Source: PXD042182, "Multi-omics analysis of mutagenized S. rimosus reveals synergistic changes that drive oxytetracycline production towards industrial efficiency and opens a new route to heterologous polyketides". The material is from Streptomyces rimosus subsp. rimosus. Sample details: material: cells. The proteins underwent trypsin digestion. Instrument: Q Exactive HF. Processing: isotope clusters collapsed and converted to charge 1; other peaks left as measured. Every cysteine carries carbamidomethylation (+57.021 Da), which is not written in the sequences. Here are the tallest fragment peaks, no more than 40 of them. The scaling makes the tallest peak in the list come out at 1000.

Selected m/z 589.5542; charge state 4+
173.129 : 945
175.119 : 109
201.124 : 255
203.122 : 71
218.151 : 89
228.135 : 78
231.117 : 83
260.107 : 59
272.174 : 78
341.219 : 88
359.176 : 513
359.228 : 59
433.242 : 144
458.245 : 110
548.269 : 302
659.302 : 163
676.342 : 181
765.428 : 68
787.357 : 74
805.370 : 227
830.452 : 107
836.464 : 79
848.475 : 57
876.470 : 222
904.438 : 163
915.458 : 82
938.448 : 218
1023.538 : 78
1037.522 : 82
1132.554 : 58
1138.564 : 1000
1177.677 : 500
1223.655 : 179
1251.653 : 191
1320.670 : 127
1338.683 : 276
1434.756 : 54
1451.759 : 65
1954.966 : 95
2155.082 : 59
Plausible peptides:
  TVTVGVRPEHFDIVEQN(deam)GSAAK (prob. 90%)
Chemical formula: C102H163N29O35 | Calculated mass: 2354.1866 Da | Explained intensity: 44% | Organism: Streptomyces rimosus | Precursor neutral mass: 2354.188 Da | Order taken from the database: T1-V2, T3-V4, G5-F11, E15-Q16, G18-A20, A21-K22
Identified fragments:
- 173.129: a2
- 201.124: b2
- 218.151: y2
- 433.242: y5
- 548.269: y6
- 659.302: y7-NH3
- 787.357: y8-H2O
- 805.370: y8
- 904.438: y9
- 1132.554: y11
- 1223.655: b11
- 1320.670: b12-H2O
- 1338.683: b12
- 1451.759: b13
- 1954.966: y18
- 2155.082: y20